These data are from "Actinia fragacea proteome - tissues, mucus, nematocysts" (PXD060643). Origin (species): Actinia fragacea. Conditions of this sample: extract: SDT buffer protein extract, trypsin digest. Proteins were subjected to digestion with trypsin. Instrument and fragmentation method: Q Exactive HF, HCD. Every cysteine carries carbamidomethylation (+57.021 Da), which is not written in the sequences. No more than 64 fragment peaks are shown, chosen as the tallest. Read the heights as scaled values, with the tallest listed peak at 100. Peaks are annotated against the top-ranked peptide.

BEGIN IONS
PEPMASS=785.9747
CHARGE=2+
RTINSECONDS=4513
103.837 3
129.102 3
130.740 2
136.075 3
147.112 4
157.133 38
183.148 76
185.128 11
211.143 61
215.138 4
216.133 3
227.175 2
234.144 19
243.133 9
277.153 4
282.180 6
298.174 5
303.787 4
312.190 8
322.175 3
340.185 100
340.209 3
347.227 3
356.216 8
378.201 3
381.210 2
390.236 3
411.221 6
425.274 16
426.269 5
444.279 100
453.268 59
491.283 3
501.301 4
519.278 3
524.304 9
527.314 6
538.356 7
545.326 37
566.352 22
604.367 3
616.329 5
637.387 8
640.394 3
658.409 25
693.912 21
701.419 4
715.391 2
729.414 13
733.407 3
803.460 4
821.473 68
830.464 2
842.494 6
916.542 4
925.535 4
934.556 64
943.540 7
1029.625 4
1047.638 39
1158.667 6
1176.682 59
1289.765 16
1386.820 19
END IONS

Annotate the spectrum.
147.112,y1 +K
234.144,y2 +S
347.227,y3 +L
444.279,y4 +P
545.326,y5 +T
658.409,y6 +L
821.473,y7 +Y
934.556,y8 +I
1047.638,y9 +I
1176.682,y10 +E
1289.765,y11 +L
1386.820,y12 +P
693.912,y12++
185.128,b2 +AI
282.180,b3 +P
524.304,b5 +LE
637.387,b6 +I
129.102,y1-H2O
216.133,y2-H2O
426.269,y4-H2O
527.314,y5-H2O
640.394,y6-H2O
803.460,y7-H2O
916.542,y8-H2O
1029.625,y9-H2O
1158.667,y10-H2O
157.133,a2
183.148,internal IP-CO
211.143,internal IP
215.138,internal LT
227.175,internal II
243.133,internal LE
277.153,internal IY
298.174,internal PLS
312.190,internal LTP
322.175,internal PLE-H2O
340.185,internal PLE
356.216,internal LEI
378.201,internal YLT
390.236,internal IIY
425.274,internal LTPL
453.268,internal IPLE
491.283,internal IYLT
519.278,internal EIIY
566.352,internal PLEII
729.414,internal PLEIIY
136.075,immonium Y

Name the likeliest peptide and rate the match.
AIPLEIIYLTPLSK (firm)

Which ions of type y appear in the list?
y1, y2, y3, y4, y5, y6, y7, y8, y9, y10, y11 and y12.

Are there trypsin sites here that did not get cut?
No site was missed.

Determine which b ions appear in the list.
b2, b3, b5 and b6.

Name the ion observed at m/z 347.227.
m/z 347.227 is assigned as y3, that is, the last 3 residues (LSK), charge 1+.